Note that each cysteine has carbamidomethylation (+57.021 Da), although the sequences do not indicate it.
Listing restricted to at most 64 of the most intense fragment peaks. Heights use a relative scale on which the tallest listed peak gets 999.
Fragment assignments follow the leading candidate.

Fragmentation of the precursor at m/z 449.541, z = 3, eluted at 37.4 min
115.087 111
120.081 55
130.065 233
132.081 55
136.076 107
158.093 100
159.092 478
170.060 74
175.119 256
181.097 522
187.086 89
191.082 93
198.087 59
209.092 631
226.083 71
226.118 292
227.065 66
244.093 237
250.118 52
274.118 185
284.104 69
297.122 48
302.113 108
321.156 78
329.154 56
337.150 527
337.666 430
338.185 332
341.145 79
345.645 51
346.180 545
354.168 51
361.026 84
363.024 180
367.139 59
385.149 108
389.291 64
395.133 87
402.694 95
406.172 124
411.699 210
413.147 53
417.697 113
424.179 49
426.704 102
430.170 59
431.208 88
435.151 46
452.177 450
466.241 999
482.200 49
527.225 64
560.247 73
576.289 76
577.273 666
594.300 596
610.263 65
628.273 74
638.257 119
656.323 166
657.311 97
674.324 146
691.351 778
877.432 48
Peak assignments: {"466.24": "y3", "691.35": "y5", "577.27": "y4-NH3", "209.09": "b2-H2O", "594.30": "y4", "346.18": "y5(2+)", "337.15": "b3-H2O", "159.09": "immonium W", "452.18": "b4-H2O", "337.67": "y5-NH3(2+)", "338.19": "y2", "226.12": "internal PQ", "175.12": "y1", "244.09": "internal QD", "274.12": "internal DW-CO", "674.32": "y5-NH3", "638.26": "b5-H2O", "302.11": "internal DW", "136.08": "immonium Y", "158.09": "y1-NH3", "341.15": "internal PQD", "321.16": "y2-NH3", "576.29": "y4-H2O", "527.23": "internal PQDW", "430.17": "internal QDW", "877.43": "y6"}
Top hit: EPQDWPQQYR
How sure: 0.99
Lower-ranked matches: n/a
Chemical formula: C60H83N17O19; Bonds covered: 6 of 9; Source protein: Melanoma-associated antigen E1 (MAGEE1, Q9HCI5); Residues: 925-934; Neutral mass: 1345.601 Da; Stretches of unproven order: E1-D4

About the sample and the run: The analysed material came from Homo sapiens. Digested with trypsin. Precursors were fragmented using HCD.